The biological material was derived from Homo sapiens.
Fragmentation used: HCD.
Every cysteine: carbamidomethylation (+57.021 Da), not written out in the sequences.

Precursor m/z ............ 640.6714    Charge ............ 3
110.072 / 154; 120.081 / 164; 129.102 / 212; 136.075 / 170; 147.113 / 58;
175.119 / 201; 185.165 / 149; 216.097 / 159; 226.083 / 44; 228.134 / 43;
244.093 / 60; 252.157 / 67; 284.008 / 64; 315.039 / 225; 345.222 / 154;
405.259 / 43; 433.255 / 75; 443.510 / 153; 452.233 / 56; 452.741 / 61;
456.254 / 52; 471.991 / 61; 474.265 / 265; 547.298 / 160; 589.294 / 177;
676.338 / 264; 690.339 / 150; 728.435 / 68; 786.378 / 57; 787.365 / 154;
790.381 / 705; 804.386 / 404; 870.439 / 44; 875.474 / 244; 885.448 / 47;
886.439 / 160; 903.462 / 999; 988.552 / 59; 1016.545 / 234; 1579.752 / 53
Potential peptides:
- RYINENLIVNTDELGR via the M+1 peak (fairly confident, 90%)
Modifications: none
Theoretical neutral mass: 1917.9908 Da
Share of listed intensity explained: 77%
Organism: Homo sapiens
Precursor neutral mass: 1918.992 Da (M+1 peak)
Peak labels:
Y immonium 136.075
y1 175.119
NT internal 216.097
NE-H2O internal 226.083
IN internal 228.134
NE internal 244.093
y3 345.222
a3 405.259
b3 433.255
b7 2+ 452.233
y4-H2O 456.254
y4 474.265
b4 547.298
y5 589.294
b5 676.338
y6 690.339
y7-H2O 786.378
y7-NH3 787.365
b6 790.381
y7 804.386
a7 875.474
b7-H2O 885.448
b7-NH3 886.439
b7 903.462
a8 988.552
b8 1016.545